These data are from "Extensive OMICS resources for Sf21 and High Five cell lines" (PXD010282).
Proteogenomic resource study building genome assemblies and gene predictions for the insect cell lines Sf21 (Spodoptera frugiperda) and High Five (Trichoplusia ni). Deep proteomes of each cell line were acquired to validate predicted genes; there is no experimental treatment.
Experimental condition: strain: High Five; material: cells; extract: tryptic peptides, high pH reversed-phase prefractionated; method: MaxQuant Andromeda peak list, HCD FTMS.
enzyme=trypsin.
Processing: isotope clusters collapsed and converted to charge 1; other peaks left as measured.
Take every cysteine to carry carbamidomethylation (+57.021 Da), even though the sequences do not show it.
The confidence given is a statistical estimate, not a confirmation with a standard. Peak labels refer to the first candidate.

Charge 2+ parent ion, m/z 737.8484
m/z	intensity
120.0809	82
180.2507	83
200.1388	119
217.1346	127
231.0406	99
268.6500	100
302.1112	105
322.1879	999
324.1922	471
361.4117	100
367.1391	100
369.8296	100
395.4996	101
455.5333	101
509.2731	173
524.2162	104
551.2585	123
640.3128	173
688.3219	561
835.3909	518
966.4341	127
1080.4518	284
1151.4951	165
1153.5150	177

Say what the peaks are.
322.1879 -> y2; 551.2585 -> y4; 688.3219 -> y5; 835.3909 -> y6; 966.4341 -> y7; 1151.4951 -> y9; 324.1922 -> b3; 509.2731 -> b5; 640.3128 -> b6; 1153.5150 -> b10; 367.1391 -> internal-HND; 120.0809 -> imm F

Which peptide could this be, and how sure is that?
[Gln->pyro-Glu]-QLVANMFHNDFR
Estimated confidence: 99%
Runners-up: none